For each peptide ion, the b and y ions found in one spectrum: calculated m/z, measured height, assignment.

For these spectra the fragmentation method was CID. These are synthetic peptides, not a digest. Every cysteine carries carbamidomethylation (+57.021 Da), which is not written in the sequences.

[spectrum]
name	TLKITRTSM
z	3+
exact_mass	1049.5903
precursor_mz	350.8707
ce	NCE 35
# m/z I(rel) annotation
150.058 205 y1+
172.121 1 b3++
215.139 243 b2+
237.090 31 y2+
247.623 5 y4++
279.186 31 b5++
298.147 27 y5++
338.138 36 y3+
343.234 27 b3+
354.689 1 y6++
357.237 55 b6++
407.761 45 b7++
418.737 999 y7++
451.277 865 b8++
456.318 19 b4+
475.279 646 y8++
494.239 46 y4+
557.366 1 b5+
595.287 47 y5+
708.371 32 y6+
713.467 3 b6+
836.466 1 y7+

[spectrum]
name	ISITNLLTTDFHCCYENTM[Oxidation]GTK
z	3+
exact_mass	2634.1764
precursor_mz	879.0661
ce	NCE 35
# m/z I(rel) annotation
277.136 161 y5++
305.182 13 y3+
314.207 54 b3+
334.158 6 y6++
415.255 114 b4+
452.217 51 y4+
480.211 51 y8++
529.298 151 b5+
553.265 120 y5+
560.226 34 y9++
640.241 85 y10++
642.382 390 b6+
667.308 140 y6+
708.771 186 y11++
755.466 166 b7+
758.877 45 b13++
782.305 952 y12++
796.351 149 y7+
838.892 188 b14++
839.818 486 y13++
856.514 219 b8+
890.342 502 y14++
920.424 61 b15++
957.562 64 b9+
959.414 175 y8+
984.945 66 b16++
1041.967 999 b17++
1072.589 155 b10+
1119.445 103 y9+
1245.043 444 b21++
1279.475 125 y10+
1356.716 82 b12+
1563.603 22 y12+
1678.629 11 y13+
1779.677 3 y14+
1839.840 5 b15+

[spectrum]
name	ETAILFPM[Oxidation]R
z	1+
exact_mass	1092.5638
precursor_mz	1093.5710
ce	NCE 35
# m/z I(rel) annotation
419.207 110 y3+
528.303 122 b5+
566.276 74 y4+
675.371 570 b6+
679.360 176 y5+
772.424 33 b7+
919.459 32 b8+
964.528 999 y8+

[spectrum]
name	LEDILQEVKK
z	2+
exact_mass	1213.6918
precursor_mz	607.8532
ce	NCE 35
# m/z I(rel) annotation
243.134 228 b2+
275.208 104 y2+
358.161 598 b3+
372.734 23 y6++
374.276 134 y3+
429.276 94 y7++
471.245 185 b4+
486.790 945 y8++
503.319 192 y4+
534.800 2 b9++
551.311 415 y9++
584.329 97 b5+
631.377 450 y5+
712.388 73 b6+
744.461 999 y6+
841.430 103 b7+
857.545 401 y7+
940.499 205 b8+
972.572 968 y8+
1068.594 38 b9+
1101.615 66 y9+